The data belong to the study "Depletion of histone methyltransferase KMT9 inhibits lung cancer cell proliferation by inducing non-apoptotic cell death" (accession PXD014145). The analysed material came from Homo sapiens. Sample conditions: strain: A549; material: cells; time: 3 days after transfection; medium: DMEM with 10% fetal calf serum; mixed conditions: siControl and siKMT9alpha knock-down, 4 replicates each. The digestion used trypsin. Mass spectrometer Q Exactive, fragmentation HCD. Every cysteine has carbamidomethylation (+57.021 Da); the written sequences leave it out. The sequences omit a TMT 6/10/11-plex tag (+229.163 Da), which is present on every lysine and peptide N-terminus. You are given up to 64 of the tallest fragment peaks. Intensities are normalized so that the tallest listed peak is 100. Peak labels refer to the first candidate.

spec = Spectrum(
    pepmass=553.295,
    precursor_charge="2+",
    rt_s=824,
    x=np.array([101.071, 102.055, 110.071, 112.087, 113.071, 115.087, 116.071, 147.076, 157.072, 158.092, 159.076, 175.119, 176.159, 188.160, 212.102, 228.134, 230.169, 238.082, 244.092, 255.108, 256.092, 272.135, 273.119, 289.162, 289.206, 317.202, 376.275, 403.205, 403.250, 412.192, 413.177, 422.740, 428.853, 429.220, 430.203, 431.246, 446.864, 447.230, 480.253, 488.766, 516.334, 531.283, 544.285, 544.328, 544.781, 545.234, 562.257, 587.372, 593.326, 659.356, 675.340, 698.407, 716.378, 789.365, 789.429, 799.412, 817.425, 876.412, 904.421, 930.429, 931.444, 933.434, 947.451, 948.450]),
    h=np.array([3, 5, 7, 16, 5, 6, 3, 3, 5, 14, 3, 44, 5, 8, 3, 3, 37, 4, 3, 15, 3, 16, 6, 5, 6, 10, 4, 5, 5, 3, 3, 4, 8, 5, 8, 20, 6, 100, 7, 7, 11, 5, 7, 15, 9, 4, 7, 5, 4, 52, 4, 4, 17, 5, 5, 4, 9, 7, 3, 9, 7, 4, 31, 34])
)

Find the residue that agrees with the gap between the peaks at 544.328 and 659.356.
Subtraction gives 115.028, which matches the residue mass of aspartate (D) (115.027).

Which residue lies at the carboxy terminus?
It is arginine (R).

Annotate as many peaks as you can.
[(175.119, "y1"), (289.162, "y2"), (447.230, "y4"), (562.257, "y5"), (675.340, "y6"), (317.202, "b1"), (431.246, "b2"), (544.328, "b3"), (659.356, "b4"), (716.378, "b5"), (817.425, "b6"), (158.092, "y1-NH3"), (272.135, "y2-NH3"), (429.220, "y4-H2O"), (430.203, "y4-NH3"), (545.234, "y5-NH3"), (273.119, "y5-NH3(2+)"), (799.412, "b6-H2O"), (289.206, "a1"), (403.250, "a2"), (516.334, "a3"), (789.429, "a6"), (544.285, "prec-H2O(2+)"), (544.781, "prec-NH3(2+)"), (159.076, "int(GT)"), (228.134, "int(NL)"), (112.087, "immonium R-NH3"), (230.169, "intact tag")]

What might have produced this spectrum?
SNLDGTNR
Confidence: very strong